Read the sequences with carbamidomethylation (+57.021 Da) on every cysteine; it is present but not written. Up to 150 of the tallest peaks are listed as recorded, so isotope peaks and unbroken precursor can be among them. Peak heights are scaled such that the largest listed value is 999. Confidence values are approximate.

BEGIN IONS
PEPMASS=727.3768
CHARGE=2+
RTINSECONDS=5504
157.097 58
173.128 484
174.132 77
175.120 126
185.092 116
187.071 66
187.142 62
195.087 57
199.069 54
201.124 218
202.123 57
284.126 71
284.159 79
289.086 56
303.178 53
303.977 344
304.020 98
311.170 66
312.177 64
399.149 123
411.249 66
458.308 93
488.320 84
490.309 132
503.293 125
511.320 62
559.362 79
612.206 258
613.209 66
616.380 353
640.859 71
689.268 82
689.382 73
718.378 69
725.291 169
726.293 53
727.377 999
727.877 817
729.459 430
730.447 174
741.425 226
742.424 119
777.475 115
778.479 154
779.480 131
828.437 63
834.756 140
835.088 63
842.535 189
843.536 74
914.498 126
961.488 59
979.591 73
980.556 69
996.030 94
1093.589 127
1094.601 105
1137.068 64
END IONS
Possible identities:
1. [Acetyl]-MDADHLLGASIIR | 99%
Elemental formula: C62H104N18O20S
Calculated monoisotopic mass: 1452.7395 Da
Precursor error: -0.3 ppm
Explained intensity: 48%
Bond coverage: 9 of 12
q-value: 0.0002
Protein match: Major vault protein (mvp, Q6P3L0)
Position in protein: 1-13
Measured neutral mass: 1452.739 Da
Order not fixed by the main ion series: A3-D4, S10-I12
Assignments: {"175.120": "y1", "289.086": "b2", "488.320": "y4", "490.309": "y9^2+", "559.362": "y5", "612.206": "b5", "613.209": "b5 13C", "616.380": "y6", "640.859": "y12^2+", "718.378": "parent-18^2+", "725.291": "b6", "726.293": "b6 13C", "727.377": "parent^2+", "727.877": "parent^2+ 13C", "729.459": "y7", "842.535": "y8", "843.536": "y8 13C", "979.591": "y9"}

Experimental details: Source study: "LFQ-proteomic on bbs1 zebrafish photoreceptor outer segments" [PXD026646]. The sample was prepared from Danio rerio. Study of the role of Bbs1/BBSome in zebrafish photoreceptor outer segment protein composition. Outer segments were mechanically isolated and sucrose-gradient enriched from adult (5 month) zygotic bbs1 mutants and wild-type sibling controls (4 pooled samples each) and analysed by label-free quantitative proteomics. Recorded for this sample: material: photoreceptor outer segments (retina); genotype: bbs1 knockout; time: adult, 5 months; extract: sucrose gradient enriched outer segments. The proteins underwent trypsin digestion. Acquisition: HCD on Q Exactive HF.